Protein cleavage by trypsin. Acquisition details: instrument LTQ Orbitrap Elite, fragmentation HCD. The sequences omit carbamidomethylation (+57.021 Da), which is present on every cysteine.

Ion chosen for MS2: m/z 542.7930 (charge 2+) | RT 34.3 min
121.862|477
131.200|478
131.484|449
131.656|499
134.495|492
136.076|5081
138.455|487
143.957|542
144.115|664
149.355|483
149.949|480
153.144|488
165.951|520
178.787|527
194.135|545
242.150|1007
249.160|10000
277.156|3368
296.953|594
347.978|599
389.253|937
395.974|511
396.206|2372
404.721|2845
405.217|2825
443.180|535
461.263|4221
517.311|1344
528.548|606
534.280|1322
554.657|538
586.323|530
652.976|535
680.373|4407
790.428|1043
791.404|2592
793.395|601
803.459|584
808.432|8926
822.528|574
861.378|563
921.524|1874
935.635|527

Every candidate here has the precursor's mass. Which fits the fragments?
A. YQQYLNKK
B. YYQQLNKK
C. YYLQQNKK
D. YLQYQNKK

D fits best. The b and y ion matches total 3 for A, 3 for B, 4 for C and 9 for D.

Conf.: 0.99
Interpreted peaks: y3 at 389.253 | y4 at 517.311 | y5 at 680.373 | y6 at 808.432 | y6^2+ at 404.721 | y7 at 921.524 | y7^2+ at 461.263 | b2 at 277.156 | b3 at 405.217 | y6-17 at 791.404 | y6-17^2+ at 396.206 | a2 at 249.160 | precursor-17^2+ at 534.280 | internal LQ at 242.150 | immonium Y at 136.076